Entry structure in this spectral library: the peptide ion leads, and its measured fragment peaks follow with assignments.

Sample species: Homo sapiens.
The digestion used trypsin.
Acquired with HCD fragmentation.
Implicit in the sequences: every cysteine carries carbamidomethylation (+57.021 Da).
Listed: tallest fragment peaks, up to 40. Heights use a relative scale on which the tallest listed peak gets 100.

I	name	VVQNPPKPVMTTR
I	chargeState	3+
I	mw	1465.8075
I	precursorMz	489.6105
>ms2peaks
120.080 (14)
124.038 (9)
129.101 (41)
147.113 (8)
157.134 (22)
171.149 (64) = a(2)
175.119 (14) = y(1)
185.128 (11)
185.165 (30)
198.087 (11)
199.144 (12) = b(2)
201.123 (8)
213.160 (9)
225.098 (10)
226.082 (11)
226.155 (20) = int(PK)
228.134 (13) = int(VQ)
243.108 (13) = int(QN)
323.208 (28) = int(PPK)
358.143 (10)
461.189 (9)
465.266 (12) = y(8)++
508.255 (18) = y(4)
513.792 (100) = y(9)++
539.789 (8)
544.289 (14)
570.814 (10) = y(10)++
579.273 (14)
592.344 (9)
607.323 (8) = y(5)
626.330 (15) = y(11)-NH3++
704.376 (98) = y(6)
723.386 (9)
765.374 (49)
794.423 (17)
813.446 (8)
832.472 (10) = y(7)
849.389 (8)
929.523 (41) = y(8)
1026.577 (36) = y(9)
$$$$
Confidence in the match: 99%